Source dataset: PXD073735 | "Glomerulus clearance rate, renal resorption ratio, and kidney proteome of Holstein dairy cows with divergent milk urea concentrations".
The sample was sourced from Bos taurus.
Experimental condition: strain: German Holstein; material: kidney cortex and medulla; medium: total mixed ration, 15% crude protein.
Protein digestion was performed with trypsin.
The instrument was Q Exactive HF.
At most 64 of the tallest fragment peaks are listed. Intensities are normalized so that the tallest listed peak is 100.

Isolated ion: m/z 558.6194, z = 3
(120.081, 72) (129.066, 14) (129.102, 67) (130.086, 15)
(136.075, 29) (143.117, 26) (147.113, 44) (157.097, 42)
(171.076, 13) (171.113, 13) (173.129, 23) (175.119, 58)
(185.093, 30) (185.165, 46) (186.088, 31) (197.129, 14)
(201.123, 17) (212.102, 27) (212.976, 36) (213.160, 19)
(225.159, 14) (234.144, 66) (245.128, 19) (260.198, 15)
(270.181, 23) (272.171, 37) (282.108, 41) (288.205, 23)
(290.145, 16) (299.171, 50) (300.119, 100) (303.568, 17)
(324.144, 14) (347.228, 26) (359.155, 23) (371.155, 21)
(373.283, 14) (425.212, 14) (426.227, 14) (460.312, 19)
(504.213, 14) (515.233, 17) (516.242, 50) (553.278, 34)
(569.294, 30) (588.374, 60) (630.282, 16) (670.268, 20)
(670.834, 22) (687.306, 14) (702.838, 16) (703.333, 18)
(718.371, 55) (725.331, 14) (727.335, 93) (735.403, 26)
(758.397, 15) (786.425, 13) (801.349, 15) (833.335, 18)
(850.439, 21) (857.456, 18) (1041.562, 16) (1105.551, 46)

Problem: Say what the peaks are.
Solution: 129.102 = a2, 130.086 = y1-NH3, 147.113 = y1, 157.097 = b2, 234.144 = y2, 270.181 = b3, 282.108 = internal-PSD-H2O, 300.119 = internal-PSD, 347.228 = y3, 371.155 = internal-DPSA, 460.312 = y4, 553.278 = y11 2+, 569.294 = b6, 588.374 = y6, 670.834 = y14-CH4SO 2+, 702.838 = y14 2+, 718.371 = y7-NH3, 735.403 = y7, 850.439 = y8, 1041.562 = y11-CH4SO, 1105.551 = y11

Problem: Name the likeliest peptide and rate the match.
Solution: VGIPSDPSADM(ox)GALISK
Probability correct: 99%

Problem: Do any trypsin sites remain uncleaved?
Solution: Zero.

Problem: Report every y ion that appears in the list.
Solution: y1, y2, y3, y4, y6, y7, y8, y11 and y14.

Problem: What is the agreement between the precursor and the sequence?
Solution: Calculated m/z: 558.6187; error: +1.3 ppm.